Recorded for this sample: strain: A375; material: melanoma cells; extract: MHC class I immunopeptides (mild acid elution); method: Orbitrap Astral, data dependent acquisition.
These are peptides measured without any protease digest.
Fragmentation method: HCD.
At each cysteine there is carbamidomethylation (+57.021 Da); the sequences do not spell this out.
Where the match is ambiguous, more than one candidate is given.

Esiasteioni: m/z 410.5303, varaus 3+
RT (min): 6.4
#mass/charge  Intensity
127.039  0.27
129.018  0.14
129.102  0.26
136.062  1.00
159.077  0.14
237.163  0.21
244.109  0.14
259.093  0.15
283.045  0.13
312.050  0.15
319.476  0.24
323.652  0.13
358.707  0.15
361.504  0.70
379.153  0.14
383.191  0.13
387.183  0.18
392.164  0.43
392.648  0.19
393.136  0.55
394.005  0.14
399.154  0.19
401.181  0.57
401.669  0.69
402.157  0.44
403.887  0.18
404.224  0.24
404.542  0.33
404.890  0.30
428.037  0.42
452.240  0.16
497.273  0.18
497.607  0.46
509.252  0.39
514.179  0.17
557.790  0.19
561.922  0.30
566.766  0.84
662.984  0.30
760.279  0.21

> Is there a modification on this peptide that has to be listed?
Negative.

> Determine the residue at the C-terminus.
Alanine (A).

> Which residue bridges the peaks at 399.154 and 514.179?
For a gap of 115.025, the match is aspartate (D), with residue mass 115.027.

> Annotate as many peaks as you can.
237.16 (y4++) | 358.71 (y6++) | 509.25 (y9++) | 566.77 (y10++) | 399.15 (b4) | 514.18 (b5)

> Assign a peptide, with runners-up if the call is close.
PDADDQDVKRA
Probability: 99%

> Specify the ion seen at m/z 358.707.
The ion observed at m/z 358.707 is y6++. It represents the last 6 residues (QDVKRA), charge 2+.

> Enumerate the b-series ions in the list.
b4 and b5.

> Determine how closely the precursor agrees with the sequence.
The m/z calculates to 410.5301, so the error is +0.5 ppm.

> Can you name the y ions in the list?
y4, y6, y9 and y10.